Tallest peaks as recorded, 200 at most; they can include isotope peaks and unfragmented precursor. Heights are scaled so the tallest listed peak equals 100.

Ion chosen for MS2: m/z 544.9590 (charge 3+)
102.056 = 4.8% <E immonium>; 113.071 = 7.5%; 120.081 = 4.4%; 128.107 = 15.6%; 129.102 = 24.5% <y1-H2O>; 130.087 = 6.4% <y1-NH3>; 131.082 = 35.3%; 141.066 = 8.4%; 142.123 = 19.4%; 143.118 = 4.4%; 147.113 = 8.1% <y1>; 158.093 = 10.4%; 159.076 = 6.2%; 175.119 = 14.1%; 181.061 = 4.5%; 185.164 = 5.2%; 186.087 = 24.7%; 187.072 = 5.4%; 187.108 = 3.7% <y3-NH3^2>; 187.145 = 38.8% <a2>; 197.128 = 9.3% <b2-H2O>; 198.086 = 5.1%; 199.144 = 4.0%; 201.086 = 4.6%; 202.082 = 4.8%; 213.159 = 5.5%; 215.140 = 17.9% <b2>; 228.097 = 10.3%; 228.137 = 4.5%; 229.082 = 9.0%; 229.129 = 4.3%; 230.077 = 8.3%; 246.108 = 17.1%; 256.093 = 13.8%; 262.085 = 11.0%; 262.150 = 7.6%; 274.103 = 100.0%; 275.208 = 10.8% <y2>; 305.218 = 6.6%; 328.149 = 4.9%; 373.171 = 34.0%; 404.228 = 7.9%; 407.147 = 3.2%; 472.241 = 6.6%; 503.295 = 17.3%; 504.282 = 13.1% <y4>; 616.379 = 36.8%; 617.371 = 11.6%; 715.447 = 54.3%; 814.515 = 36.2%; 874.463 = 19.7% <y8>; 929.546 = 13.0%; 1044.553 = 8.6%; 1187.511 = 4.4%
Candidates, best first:
  ITLNM(+15.99)GLGEAINDKK	0.99
PTMs: oxidation on M5
Monoisotopic mass: 1631.8553 Da
Backbone bonds with an ion: 5 of 14
Source protein: Large ribosomal subunit protein uL5 (rplE, Q0K631)
Position in protein: 35-49
Measured neutral mass: 1631.855 Da
Residues the ladder does not order: I1-T2, L3-L7, G8-I11, N12-D13

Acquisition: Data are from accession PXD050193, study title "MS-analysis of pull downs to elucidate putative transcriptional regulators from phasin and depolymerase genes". The sample was taken from Cupriavidus necator H16. Recorded for this sample: strain: Re2058/pCB113 (derived from H16); material: promoter pull-down eluate from crude protein extract; medium: mineral salts medium with canola oil and urea; treatment: promoter DNA pull-down. Digestion was done with trypsin. These spectra were measured on Q Exactive HF. Fragments with a clear isotope pattern were recalculated as singly charged ions.